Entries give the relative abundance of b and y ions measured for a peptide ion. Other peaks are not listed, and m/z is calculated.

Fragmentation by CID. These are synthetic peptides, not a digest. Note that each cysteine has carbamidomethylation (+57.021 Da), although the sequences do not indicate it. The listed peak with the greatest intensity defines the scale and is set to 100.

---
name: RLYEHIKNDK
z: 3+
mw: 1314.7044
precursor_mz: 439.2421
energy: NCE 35
msms:
  - [147.11, 9, "y1"]
  - [262.14, 1, "y2"]
  - [270.19, 1, "b2"]
  - [309.18, 8, "y5^2"]
  - [350.18, 53, "b5^2"]
  - [376.18, 8, "y3"]
  - [377.71, 24, "y6^2"]
  - [406.72, 10, "b6^2"]
  - [433.26, 100, "b3"]
  - [470.77, 19, "b7^2"]
  - [504.28, 22, "y4"]
  - [523.77, 2, "y8^2"]
  - [527.79, 6, "b8^2"]
  - [562.30, 37, "b4"]
  - [580.31, 3, "y9^2"]
  - [585.31, 71, "b9^2"]
  - [617.36, 15, "y5"]
  - [699.36, 22, "b5"]
  - [754.42, 1, "y6"]
  - [812.44, 10, "b6"]

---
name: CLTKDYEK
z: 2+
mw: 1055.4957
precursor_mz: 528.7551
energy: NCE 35
msms:
  - [274.12, 13, "b2"]
  - [276.16, 7, "y2"]
  - [375.17, 27, "b3"]
  - [392.20, 7, "y6^2"]
  - [439.22, 100, "y3"]
  - [448.74, 10, "y7^2"]
  - [455.70, 13, "b7^2"]
  - [503.26, 13, "b4"]
  - [554.25, 27, "y4"]
  - [618.29, 70, "b5"]
  - [682.34, 23, "y5"]
  - [781.35, 10, "b6"]
  - [783.39, 93, "y6"]
  - [910.40, 67, "b7"]

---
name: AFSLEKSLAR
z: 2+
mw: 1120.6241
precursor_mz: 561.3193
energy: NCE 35
msms:
  - [175.12, 16, "y1"]
  - [219.11, 10, "b2"]
  - [246.16, 5, "y2"]
  - [287.69, 19, "y5^2"]
  - [306.14, 14, "b3"]
  - [338.69, 2, "b6^2"]
  - [352.21, 2, "y6^2"]
  - [359.24, 9, "y3"]
  - [382.20, 1, "b7^2"]
  - [408.75, 15, "y7^2"]
  - [419.23, 3, "b4"]
  - [438.74, 3, "b8^2"]
  - [446.27, 50, "y4"]
  - [452.27, 100, "y8^2"]
  - [474.26, 18, "b9^2"]
  - [525.80, 26, "y9^2"]
  - [548.27, 9, "b5"]
  - [574.37, 49, "y5"]
  - [676.37, 4, "b6"]
  - [703.41, 52, "y6"]
  - [763.40, 5, "b7"]
  - [816.49, 18, "y7"]
  - [876.48, 2, "b8"]
  - [903.53, 35, "y8"]
  - [947.52, 16, "b9"]

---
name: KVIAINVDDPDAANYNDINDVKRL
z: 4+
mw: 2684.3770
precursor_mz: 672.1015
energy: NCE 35
msms:
  - [320.21, 1, "b6^2"]
  - [341.25, 6, "b3"]
  - [369.75, 4, "b7^2"]
  - [412.29, 5, "b4"]
  - [427.26, 3, "b8^2"]
  - [429.26, 2, "y7^2"]
  - [478.92, 3, "y12^3"]
  - [484.77, 5, "b9^2"]
  - [486.78, 1, "y8^2"]
  - [502.60, 3, "y13^3"]
  - [515.37, 1, "y4"]
  - [525.38, 37, "b5"]
  - [533.30, 2, "b10^2"]
  - [540.94, 2, "y14^3"]
  - [543.80, 11, "y9^2"]
  - [573.29, 100, "y15^3"]
  - [590.81, 4, "b11^2"]
  - [611.63, 26, "y16^3"]
  - [625.33, 13, "y10^2"]
  - [626.33, 9, "b12^2"]
  - [630.39, 2, "y5"]
  - [639.42, 25, "b6"]
  - [649.97, 8, "y17^3"]
  - [661.85, 6, "b13^2"]
  - [682.35, 23, "y11^2"]
  - [717.87, 35, "y12^2"]
  - [718.87, 9, "b14^2"]
  - [721.01, 18, "y19^3"]
  - [738.49, 7, "b7"]
  - [744.44, 3, "y6"]
  - [753.39, 11, "y13^2"]
  - [758.70, 3, "y20^3"]
  - [782.38, 4, "y21^3"]
  - [800.40, 3, "b15^2"]
  - [810.90, 16, "y14^2"]
  - [820.08, 2, "y22^3"]
  - [852.10, 13, "b23^3"]
  - [853.51, 12, "b8"]
  - [857.43, 1, "b16^2"]
  - [859.43, 81, "y15^2"]
  - [916.94, 37, "y16^2"]
  - [968.54, 28, "b9"]
  - [971.48, 1, "b18^2"]
  - [974.46, 55, "y17^2"]
  - [1023.99, 7, "y18^2"]

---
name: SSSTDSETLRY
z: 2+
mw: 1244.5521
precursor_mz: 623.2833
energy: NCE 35
msms:
  - [182.08, 4, "y1"]
  - [338.18, 36, "y2"]
  - [363.15, 2, "b4"]
  - [442.21, 4, "y7^2"]
  - [451.27, 12, "y3"]
  - [478.18, 15, "b5"]
  - [492.74, 3, "y8^2"]
  - [532.75, 100, "b10^2"]
  - [536.25, 29, "y9^2"]
  - [552.31, 32, "y4"]
  - [565.21, 4, "b6"]
  - [579.77, 5, "y10^2"]
  - [681.36, 14, "y5"]
  - [694.25, 9, "b7"]
  - [768.39, 35, "y6"]
  - [795.30, 4, "b8"]
  - [883.42, 26, "y7"]
  - [908.38, 9, "b9"]
  - [984.46, 15, "y8"]
  - [1064.49, 23, "b10"]
  - [1071.50, 17, "y9"]

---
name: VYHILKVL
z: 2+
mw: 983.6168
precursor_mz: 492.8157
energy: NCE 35
msms:
  - [231.17, 17, "y2"]
  - [236.68, 2, "y4^2"]
  - [257.14, 2, "b4^2"]
  - [263.14, 11, "b2"]
  - [359.27, 9, "y3"]
  - [361.75, 100, "y6^2"]
  - [377.73, 28, "b6^2"]
  - [400.20, 31, "b3"]
  - [427.27, 71, "b7^2"]
  - [443.28, 16, "y7^2"]
  - [472.35, 19, "y4"]
  - [513.28, 14, "b4"]
  - [585.43, 18, "y5"]
  - [626.37, 17, "b5"]
  - [722.49, 20, "y6"]
  - [754.46, 19, "b6"]
  - [853.53, 14, "b7"]

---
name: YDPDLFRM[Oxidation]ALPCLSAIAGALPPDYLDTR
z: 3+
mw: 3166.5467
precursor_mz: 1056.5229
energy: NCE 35
msms:
  - [667.34, 1, "y5"]
  - [782.37, 1, "y6"]
  - [879.42, 2, "y7"]
  - [883.92, 1, "b15^2"]
  - [940.46, 5, "b16^2"]
  - [965.49, 4, "y18^2"]
  - [976.47, 100, "y8"]
  - [1004.49, 7, "b18^2"]
  - [1022.03, 2, "y19^2"]
  - [1040.01, 18, "b19^2"]
  - [1089.56, 9, "y9"]
  - [1096.55, 75, "b20^2"]
  - [1125.50, 1, "b9"]
  - [1160.59, 3, "y10"]
  - [1217.62, 10, "y11"]
  - [1238.59, 8, "b10"]
  - [1251.11, 1, "b23^2"]
  - [1288.65, 4, "y12"]
  - [1332.65, 2, "b24^2"]
  - [1389.19, 1, "b25^2"]
  - [1497.22, 1, "b27^2"]